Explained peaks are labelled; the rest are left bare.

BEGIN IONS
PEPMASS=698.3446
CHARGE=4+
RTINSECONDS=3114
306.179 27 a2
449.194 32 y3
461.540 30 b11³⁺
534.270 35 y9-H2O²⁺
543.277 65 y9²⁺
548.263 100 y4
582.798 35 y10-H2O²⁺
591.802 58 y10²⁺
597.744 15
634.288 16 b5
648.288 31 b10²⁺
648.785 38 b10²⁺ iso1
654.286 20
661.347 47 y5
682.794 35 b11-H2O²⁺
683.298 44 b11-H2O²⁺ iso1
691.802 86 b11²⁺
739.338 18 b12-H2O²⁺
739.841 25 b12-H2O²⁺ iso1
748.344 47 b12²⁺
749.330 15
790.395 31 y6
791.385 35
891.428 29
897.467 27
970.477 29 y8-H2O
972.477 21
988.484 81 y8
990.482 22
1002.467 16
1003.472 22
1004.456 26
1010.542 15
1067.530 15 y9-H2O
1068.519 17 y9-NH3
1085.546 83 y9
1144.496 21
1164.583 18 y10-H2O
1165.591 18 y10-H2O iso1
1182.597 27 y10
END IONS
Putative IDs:
1) (+57.02)-LYGDQC(+57.02)HHNLSLLPPPTELVC(+57.02)NR (moderate)
Measured neutral mass: 2789.349 Da

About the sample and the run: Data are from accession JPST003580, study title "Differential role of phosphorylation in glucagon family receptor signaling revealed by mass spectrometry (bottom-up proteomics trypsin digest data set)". The sample was taken from Homo sapiens. Conditions of this sample: strain: FreeStyle 293-F; material: cells; treatment: vehicle (DMSO); time: 10 min. The enzyme used for digestion was trypsin.